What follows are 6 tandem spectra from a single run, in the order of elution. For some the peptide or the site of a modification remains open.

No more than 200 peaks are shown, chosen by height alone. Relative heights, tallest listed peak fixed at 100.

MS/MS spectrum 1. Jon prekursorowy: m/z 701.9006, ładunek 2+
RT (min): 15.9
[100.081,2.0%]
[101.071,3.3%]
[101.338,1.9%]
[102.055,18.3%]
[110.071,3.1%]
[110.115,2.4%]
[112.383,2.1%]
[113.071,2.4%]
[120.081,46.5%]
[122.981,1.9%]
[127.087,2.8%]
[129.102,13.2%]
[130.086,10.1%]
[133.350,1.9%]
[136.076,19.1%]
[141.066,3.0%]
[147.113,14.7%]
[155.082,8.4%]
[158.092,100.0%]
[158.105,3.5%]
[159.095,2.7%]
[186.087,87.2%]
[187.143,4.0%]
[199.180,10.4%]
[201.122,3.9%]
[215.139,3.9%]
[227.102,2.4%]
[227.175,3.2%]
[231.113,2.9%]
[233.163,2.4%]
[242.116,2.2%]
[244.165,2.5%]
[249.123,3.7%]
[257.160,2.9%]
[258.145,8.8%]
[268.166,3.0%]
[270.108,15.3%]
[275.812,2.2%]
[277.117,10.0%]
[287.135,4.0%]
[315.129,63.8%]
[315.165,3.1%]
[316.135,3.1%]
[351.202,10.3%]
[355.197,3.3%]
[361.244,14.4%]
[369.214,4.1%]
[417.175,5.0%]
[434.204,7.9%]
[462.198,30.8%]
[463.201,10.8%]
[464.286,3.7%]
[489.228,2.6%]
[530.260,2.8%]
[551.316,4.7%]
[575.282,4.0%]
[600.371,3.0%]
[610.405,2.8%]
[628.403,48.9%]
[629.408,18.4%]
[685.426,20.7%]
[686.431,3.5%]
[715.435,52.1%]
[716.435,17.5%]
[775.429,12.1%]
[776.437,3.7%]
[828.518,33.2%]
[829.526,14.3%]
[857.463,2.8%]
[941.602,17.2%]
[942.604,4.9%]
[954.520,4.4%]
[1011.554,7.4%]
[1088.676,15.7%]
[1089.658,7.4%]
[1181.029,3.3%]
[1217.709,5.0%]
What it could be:
#1 [Carbamidomethyl]-GAEFLISPGLTIK	moderate
Fragment assignments: 102.06 imm(E), 120.08 imm(F), 127.09 PG-CO internal, 129.10 y1-H2O, 130.09 y1-NH3, 147.11 y1, 155.08 PG internal, 158.09 a2, 159.10 a2 iso1, 186.09 b2, 187.14 LT-CO internal, 199.18 LI-CO internal, 201.12 IS internal, 215.14 LT internal, 227.18 LI internal, 242.12 SPG internal, 249.12 EF-CO internal, 268.17 PGL internal, 277.12 EF internal, 287.14 a3, 315.13 b3, 316.14 b3 iso1, 355.20 ISPG internal, 361.24 y3, 369.21 PGLT internal, 434.20 a4, 462.20 b4, 463.20 b4 iso1, 575.28 b5, 628.40 y6, 629.41 y6 iso1, 715.44 y7, 716.44 y7 iso1, 828.52 y8, 829.53 y8 iso1, 941.60 y9, 942.60 y9 iso1, 1088.68 y10, 1217.71 y11

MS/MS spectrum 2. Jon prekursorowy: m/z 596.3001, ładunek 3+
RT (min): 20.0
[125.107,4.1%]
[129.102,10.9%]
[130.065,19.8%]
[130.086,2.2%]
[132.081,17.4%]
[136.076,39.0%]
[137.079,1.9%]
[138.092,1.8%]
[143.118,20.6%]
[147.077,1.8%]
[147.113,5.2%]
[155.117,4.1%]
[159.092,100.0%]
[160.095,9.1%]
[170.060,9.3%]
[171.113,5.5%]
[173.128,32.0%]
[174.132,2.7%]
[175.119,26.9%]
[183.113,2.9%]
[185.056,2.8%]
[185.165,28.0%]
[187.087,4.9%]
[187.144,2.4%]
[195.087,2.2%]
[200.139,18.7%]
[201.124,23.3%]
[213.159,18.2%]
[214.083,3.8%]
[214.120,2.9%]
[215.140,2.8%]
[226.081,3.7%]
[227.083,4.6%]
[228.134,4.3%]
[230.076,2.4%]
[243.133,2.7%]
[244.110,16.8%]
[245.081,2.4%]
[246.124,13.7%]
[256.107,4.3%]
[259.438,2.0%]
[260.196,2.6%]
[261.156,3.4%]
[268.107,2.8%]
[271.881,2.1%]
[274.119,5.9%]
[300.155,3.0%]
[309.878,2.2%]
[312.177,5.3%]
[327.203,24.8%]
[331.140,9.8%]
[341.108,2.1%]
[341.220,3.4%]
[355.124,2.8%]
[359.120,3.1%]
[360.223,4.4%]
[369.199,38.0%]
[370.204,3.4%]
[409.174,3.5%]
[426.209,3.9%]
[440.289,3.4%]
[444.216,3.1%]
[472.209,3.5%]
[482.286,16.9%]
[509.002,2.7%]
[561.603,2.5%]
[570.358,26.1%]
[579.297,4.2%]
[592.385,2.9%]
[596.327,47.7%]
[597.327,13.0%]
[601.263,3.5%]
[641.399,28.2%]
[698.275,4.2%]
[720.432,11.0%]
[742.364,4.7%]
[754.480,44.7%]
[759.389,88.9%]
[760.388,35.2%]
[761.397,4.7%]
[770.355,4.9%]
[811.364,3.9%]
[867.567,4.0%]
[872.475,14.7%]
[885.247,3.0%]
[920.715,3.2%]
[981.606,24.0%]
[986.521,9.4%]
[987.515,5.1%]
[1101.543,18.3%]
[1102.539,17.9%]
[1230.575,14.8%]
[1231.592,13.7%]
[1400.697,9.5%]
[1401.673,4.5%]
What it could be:
#1 LSWGLEN[Deamidated]NIYNLGHR	strong
#2 LSWGLENN[Deamidated]IYNLGHR	very weak
Positional isomers that this scan does not fully resolve.
Chemical formula: C80H119N23O24; Calculated mass: 1785.8798 Da; Bonds covered: 11 of 14; From protein: Formamidase (amiF, O25836)
Fragment assignments under the best match: 136.08 imm(Y), 137.08 imm(Y) iso1, 143.12 GL-CO internal, 159.09 imm(W), 160.10 imm(W) iso1, 171.11 GL internal, 173.13 a2, 174.13 a2 iso1, 175.12 y1, 183.11 b2-H2O, 195.09 GH internal, 200.14 NI-CO internal, 201.12 b2, 215.14 LE-CO internal, 228.13 NI internal, 230.08 N[Deamidated]N internal, 243.13 LE internal, 244.11 WG internal, 245.08 EN[Deamidated] internal, 246.12 SW-CO internal, 256.11 SW-H2O internal, 274.12 SW internal, 300.16 GLE internal, 312.18 y2, 331.14 SWG internal, 341.11 EN[Deamidated]N-H2O internal, 359.12 EN[Deamidated]N internal, 369.20 y3, 370.20 y3 iso1, 426.21 b4-H2O, 472.21 LEN[Deamidated]N internal, 482.29 y4, 579.30 y5-NH3, 742.36 y6-NH3, 759.39 y6, 760.39 y6 iso1, 761.40 y6 iso2, 872.48 y7, 986.52 y8, 987.52 y8 iso1, 1101.54 y9, 1102.54 y9 iso1, 1230.58 y10, 1231.59 y10 iso1, 1400.70 y12, 1401.67 b12-NH3

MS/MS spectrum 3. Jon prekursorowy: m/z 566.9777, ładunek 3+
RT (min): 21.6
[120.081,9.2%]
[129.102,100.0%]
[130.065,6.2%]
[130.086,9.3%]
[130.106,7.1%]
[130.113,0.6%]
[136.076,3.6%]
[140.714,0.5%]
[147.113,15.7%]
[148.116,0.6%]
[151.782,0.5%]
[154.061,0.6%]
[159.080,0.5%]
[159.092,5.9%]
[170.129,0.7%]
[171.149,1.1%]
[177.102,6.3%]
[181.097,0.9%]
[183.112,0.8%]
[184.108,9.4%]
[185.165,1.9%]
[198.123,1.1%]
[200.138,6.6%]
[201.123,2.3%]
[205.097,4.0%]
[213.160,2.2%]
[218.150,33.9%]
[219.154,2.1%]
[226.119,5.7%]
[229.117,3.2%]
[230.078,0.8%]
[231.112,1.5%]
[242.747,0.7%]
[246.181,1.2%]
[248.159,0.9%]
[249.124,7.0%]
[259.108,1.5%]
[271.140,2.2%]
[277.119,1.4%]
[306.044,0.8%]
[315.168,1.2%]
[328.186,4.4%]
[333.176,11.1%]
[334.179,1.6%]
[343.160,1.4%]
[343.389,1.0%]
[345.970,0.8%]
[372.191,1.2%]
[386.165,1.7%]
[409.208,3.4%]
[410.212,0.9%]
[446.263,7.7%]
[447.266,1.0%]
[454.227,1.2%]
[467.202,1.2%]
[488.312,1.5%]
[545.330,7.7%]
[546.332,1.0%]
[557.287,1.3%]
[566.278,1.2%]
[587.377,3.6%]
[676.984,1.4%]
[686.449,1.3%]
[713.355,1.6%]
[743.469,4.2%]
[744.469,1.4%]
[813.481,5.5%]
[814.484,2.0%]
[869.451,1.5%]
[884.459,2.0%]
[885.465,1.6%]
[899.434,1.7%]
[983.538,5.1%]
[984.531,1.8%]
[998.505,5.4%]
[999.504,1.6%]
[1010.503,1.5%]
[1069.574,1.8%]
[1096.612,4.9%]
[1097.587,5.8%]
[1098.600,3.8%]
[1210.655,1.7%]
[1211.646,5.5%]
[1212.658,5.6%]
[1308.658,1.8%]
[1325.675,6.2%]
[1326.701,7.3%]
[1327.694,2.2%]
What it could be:
#1 [Carbamidomethyl]-VNDIVRDWVVLDAK	moderate
Fragment assignments: 129.10 a1, 130.09 y1-NH3, 130.11 a1 iso1, 147.11 y1, 148.12 y1 iso1, 159.09 imm(W), 185.17 IV-CO internal, 200.14 y2-H2O, 201.12 y2-NH3, 213.16 IV internal, 218.15 y2, 219.15 y2 iso1, 229.12 DI internal, 230.08 ND internal, 271.14 b2, 315.17 y3-H2O, 328.19 DIV internal, 333.18 y3, 334.18 y3 iso1, 343.16 NDI internal, 386.17 b3, 446.26 y4, 447.27 y4 iso1, 545.33 y5, 546.33 y5 iso1, 557.29 VRDW internal, 869.45 b7

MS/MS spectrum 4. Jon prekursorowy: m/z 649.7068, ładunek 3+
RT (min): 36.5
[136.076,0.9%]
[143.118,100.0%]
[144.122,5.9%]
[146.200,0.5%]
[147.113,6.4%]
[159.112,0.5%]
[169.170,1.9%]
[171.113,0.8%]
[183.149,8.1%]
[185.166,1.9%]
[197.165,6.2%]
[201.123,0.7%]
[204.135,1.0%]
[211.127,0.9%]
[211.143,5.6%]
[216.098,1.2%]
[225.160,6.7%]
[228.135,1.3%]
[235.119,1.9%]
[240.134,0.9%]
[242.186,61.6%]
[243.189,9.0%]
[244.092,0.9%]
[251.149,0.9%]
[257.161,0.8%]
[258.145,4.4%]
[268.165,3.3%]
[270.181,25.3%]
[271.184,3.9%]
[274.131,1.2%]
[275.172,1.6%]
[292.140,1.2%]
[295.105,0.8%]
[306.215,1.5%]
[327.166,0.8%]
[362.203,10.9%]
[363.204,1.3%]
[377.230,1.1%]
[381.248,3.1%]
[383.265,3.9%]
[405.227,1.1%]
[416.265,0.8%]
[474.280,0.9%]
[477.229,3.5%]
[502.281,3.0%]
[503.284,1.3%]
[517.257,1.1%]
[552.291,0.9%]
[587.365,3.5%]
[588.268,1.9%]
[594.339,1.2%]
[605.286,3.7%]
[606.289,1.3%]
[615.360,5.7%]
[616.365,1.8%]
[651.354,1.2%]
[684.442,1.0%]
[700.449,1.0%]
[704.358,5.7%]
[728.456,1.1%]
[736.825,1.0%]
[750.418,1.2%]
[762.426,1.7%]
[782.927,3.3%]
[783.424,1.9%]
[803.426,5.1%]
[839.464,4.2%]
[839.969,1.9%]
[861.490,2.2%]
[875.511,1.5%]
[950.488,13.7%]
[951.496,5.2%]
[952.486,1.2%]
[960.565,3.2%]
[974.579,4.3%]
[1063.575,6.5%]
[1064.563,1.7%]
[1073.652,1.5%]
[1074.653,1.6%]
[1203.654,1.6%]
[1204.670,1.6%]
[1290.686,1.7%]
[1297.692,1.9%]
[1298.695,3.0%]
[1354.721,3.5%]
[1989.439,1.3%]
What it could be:
#1 [Carbamidomethyl]-IVLPLGPHLFVVQDSQK	moderate
Fragment assignments: 143.12 a1, 144.12 a1 iso1, 147.11 y1, 171.11 b1, 183.15 LP-CO internal, 211.14 LP internal, 216.10 SQ internal, 228.14 VQ internal, 235.12 PH internal, 242.19 a2, 243.19 a2 iso1, 244.09 QD internal, 251.15 HL internal, 257.16 y2-H2O, 258.15 y2-NH3, 268.17 PLG internal, 270.18 b2, 271.18 b2 iso1, 275.17 y2, 292.14 GPH internal, 362.20 y3, 363.20 y3 iso1, 381.25 LPLG internal, 383.27 b3, 405.23 LGPH internal, 477.23 y4, 502.28 PLGPH internal, 503.28 PLGPH internal iso1, 588.27 y5-NH3, 594.34 PHLFV internal, 605.29 y5, 606.29 y5 iso1, 615.36 PLGPHL internal, 616.37 PLGPHL internal iso1, 704.36 y6, 782.93 y14++, 783.42 y14++ iso1, 803.43 y7, 839.46 y15++, 839.97 y15++ iso1, 950.49 y8, 951.50 y8 iso1, 952.49 y8 iso2, 1063.58 y9, 1064.56 y9 iso1, 1297.69 y11, 1354.72 y12

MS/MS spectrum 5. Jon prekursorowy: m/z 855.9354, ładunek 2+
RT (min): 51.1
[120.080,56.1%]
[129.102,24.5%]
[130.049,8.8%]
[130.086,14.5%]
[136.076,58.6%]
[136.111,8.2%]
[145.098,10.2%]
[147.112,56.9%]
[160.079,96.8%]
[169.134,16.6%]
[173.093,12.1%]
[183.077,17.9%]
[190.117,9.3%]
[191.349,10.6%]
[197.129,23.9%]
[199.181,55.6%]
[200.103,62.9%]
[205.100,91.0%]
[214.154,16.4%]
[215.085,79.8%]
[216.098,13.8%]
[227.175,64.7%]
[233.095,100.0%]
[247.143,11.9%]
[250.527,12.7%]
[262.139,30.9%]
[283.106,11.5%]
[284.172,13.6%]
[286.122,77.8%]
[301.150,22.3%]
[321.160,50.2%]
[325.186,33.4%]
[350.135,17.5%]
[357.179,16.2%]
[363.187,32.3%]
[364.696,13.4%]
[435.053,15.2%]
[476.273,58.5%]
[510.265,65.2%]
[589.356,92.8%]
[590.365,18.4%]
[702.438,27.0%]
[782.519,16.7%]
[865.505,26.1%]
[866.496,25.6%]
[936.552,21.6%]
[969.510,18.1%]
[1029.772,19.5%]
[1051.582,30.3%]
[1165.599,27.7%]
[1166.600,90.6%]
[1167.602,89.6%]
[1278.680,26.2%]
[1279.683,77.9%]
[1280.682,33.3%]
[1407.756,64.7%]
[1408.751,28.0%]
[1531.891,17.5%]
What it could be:
#1 MTAQLDN[Deamidated]AYILLTDK	very strong
Chemical formula: C75H123N17O26S; Calculated mass: 1709.8546 Da; Bonds covered: 13 of 14; From protein: Chaperonin GroEL (groEL, P42383)
Fragment assignments: 129.10 y1-H2O, 130.09 y1-NH3, 136.08 imm(Y), 145.10 TA-CO internal, 147.11 y1, 173.09 TA internal, 199.18 IL-CO internal, 200.10 AQ internal, 205.10 a2, 215.09 b2-H2O, 227.18 IL internal, 233.10 b2, 262.14 y2, 286.12 b3-H2O, 301.15 TAQ internal, 350.14 N[Deamidated]AY internal, 357.18 QLD internal, 363.19 y3, 476.27 y4, 589.36 y5, 590.37 y5 iso1, 702.44 y6, 865.51 y7, 866.50 y7 iso1, 936.55 y8, 1051.58 y9, 1166.60 y10, 1167.60 y10 iso1, 1279.68 y11, 1280.68 y11 iso1, 1407.76 y12, 1408.75 y12 iso1

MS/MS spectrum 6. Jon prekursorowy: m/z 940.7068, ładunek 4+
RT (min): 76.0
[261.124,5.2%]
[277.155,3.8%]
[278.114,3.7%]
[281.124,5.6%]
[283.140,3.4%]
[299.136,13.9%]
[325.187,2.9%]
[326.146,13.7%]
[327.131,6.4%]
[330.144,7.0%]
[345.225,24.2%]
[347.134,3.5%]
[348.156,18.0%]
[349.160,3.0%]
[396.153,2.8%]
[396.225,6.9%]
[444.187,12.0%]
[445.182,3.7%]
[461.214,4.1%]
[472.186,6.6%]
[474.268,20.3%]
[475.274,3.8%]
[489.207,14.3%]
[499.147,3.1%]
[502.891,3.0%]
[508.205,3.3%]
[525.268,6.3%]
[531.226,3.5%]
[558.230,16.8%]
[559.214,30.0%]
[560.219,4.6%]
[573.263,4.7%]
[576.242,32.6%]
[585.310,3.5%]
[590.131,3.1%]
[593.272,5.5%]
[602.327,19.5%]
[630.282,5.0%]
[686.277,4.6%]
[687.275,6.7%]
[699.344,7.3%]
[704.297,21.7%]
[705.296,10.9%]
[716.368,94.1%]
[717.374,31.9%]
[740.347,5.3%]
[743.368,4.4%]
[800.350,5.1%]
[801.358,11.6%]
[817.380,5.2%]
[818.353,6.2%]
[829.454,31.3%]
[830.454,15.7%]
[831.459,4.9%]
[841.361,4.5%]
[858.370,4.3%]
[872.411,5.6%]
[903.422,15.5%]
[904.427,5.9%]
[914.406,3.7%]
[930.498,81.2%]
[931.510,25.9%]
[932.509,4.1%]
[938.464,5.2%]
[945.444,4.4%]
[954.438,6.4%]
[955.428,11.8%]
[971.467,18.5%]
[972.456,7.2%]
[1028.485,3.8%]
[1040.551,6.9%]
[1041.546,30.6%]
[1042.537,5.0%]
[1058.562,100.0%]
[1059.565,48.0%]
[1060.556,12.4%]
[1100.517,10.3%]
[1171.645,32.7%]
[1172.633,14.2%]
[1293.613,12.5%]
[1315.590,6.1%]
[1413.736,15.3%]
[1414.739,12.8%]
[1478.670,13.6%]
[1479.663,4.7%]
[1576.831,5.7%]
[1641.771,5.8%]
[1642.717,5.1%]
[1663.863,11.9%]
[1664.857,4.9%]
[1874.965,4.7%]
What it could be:
#1 NNPYSPQGIETNYYLNQNSYNQVQTINQELGR	strong
Chemical formula: C162H243N47O57; Calculated mass: 3758.7561 Da; Bonds covered: 16 of 31
Fragment assignments: 261.12 PY internal, 277.16 YL internal, 278.11 NY internal, 283.14 PQG internal, 299.14 YY-CO internal, 326.15 b3, 327.13 YY internal, 330.14 QNS internal, 345.23 y3, 348.16 PYS internal, 349.16 PYS internal iso1, 396.23 PQGI internal, 444.19 NQNS internal, 461.21 a4, 472.19 b4-NH3, 474.27 y4, 475.27 y4 iso1, 489.21 b4, 508.21 ETNY internal, 525.27 PQGIE internal, 558.23 b5-H2O, 559.21 b5-NH3, 560.22 b5-NH3 iso1, 573.26 PYSPQ internal, 576.24 b5, 585.31 y5-NH3, 602.33 y5, 630.28 PYSPQG internal, 699.34 y6-NH3, 716.37 y6, 717.37 y6 iso1, 801.36 b7, 829.45 y7, 830.45 y7 iso1, 831.46 y7 iso2, 841.36 b8-NH3, 858.37 b8, 930.50 y8, 931.51 y8 iso1, 932.51 y8 iso2, 954.44 b9-NH3, 971.47 b9, 972.46 b9 iso1, 1040.55 y9-H2O, 1041.55 y9-NH3, 1042.54 y9-NH3 iso1, 1058.56 y9, 1059.57 y9 iso1, 1060.56 y9 iso2, 1100.52 b10, 1315.59 b12, 1478.67 b13, 1479.66 b13 iso1

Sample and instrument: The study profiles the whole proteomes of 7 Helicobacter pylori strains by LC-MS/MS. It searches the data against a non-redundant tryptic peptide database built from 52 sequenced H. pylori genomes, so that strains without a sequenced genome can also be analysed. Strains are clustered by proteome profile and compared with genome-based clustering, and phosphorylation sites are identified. The sample was digested using trypsin.